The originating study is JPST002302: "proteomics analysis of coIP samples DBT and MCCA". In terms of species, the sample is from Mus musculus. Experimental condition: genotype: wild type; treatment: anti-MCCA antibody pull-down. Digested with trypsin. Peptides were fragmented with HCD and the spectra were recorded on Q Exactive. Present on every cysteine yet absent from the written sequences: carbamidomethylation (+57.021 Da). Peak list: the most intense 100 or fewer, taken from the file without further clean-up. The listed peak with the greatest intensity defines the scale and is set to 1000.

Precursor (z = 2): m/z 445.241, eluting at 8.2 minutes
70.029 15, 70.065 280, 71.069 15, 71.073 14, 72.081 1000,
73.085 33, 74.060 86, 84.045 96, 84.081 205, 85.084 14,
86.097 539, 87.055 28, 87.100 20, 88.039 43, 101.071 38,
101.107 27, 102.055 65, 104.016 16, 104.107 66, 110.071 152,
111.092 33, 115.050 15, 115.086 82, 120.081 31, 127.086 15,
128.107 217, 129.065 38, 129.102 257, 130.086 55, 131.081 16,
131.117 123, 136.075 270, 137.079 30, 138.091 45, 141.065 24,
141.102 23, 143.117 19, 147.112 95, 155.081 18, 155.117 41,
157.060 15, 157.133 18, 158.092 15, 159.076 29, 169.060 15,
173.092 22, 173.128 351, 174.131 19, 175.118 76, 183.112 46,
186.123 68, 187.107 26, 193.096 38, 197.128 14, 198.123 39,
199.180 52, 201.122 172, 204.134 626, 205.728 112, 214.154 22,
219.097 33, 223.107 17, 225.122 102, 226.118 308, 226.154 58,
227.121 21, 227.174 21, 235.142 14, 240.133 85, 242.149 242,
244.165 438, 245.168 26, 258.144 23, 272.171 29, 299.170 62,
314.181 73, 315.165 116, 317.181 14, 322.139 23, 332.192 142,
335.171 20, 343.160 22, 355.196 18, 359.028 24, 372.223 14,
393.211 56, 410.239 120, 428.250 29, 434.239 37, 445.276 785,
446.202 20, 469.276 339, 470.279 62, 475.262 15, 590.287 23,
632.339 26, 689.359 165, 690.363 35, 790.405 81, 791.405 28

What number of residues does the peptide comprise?
The peptide is 8 residues long.

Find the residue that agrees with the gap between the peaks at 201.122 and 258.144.
Difference 57.022, in line with glycine (G) (residue mass 57.021).

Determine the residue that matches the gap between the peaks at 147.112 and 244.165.
Observed 97.053, residue mass 97.053, matched to proline (P).

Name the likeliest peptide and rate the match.
#1 VTGYPQPK: very high

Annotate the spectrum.
Imm-P at 70.065, Imm-P isotope at 71.069, Imm-V at 72.081, Imm-V isotope at 73.085, Imm-T at 74.060, Imm-Q-NH3 at 84.045, Imm-K-NH3 at 84.081, Imm-K-NH3 isotope at 85.084, Imm-Q at 101.071, Imm-K at 101.107, y1-H2O at 129.102, y1-NH3 at 130.086, Imm-Y at 136.075, Imm-Y isotope at 137.079, y1 at 147.112, a2 at 173.128, a2 isotope at 174.131, b2-H2O at 183.112, b2 at 201.122, y2-H2O at 226.154, y4 2+ at 235.142, b3-H2O at 240.133, y2 at 244.165, y2 isotope at 245.168, b3 at 258.144, int TGY at 322.139, y3-NH3 at 355.196, y3 at 372.223, int GYPQ at 446.202, y4 at 469.276, y4 isotope at 470.279, y5 at 632.339, y6 at 689.359, y6 isotope at 690.363, y7 at 790.405, y7 isotope at 791.405

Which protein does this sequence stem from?
Titin (Ttn, A2ASS6), residues 1870 to 1877.